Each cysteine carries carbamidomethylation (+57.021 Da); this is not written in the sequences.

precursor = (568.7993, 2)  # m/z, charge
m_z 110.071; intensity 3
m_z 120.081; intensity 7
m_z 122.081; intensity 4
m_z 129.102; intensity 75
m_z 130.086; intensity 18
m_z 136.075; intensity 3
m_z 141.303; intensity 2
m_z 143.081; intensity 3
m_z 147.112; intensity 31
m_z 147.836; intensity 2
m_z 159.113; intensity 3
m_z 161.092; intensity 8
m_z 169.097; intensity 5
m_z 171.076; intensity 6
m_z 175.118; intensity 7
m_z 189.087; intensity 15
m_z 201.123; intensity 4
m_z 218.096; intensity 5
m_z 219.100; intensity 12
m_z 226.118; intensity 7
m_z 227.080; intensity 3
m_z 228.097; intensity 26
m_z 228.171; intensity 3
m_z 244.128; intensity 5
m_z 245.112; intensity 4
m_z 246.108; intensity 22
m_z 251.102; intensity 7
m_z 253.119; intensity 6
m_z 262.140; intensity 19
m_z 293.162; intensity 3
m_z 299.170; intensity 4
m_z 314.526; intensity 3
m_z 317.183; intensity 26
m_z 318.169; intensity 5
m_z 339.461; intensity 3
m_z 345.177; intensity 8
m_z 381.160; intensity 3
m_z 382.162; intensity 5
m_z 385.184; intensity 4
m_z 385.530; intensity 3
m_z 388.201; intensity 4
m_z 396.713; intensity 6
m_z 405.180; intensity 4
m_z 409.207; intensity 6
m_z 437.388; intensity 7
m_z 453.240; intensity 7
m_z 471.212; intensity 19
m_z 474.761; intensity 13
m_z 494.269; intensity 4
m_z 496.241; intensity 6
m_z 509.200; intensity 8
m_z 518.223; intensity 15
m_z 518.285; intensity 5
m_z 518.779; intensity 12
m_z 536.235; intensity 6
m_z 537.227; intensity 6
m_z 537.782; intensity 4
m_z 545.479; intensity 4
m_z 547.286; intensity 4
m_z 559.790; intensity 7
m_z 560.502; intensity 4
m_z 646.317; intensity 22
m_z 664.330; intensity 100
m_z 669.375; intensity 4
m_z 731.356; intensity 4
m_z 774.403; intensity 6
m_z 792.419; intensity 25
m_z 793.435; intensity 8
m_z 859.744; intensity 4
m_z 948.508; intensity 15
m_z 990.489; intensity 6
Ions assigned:
147.112 → y(1) +K
262.140 → y(2) +D
409.207 → y(3) +F
496.241 → y(4) +S
664.330 → y(6) +PA
792.419 → y(7) +K
396.713 → y(7)^2+
948.508 → y(9) +GV
474.761 → y(9)^2+
189.087 → b(2) +TS
246.108 → b(3) +G
345.177 → b(4) +V
990.489 → b(10)
129.102 → y(1)-H2O
130.086 → y(1)-NH3
244.128 → y(2)-H2O
245.112 → y(2)-NH3
646.317 → y(6)-H2O
388.201 → y(7)-NH3^2+
171.076 → b(2)-H2O
228.097 → b(3)-H2O
161.092 → a(2)
317.183 → a(4)
559.790 → precursor-H2O^2+
169.097 → internal PA
228.171 → internal VK
518.223 → internal PASFD
120.081 → Imm-F
Top hit: TSGVKPASFDK
Reliability: almost certain
Alternatives: none found
Modifications: none | Error: -2.9 ppm | Share of listed intensity explained: 69% | Neutral mass: 1135.584 Da | Stretches of unproven order: T1-S2, P6-A7

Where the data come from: Sample source (organism): Homo sapiens. Fragmentation | HCD.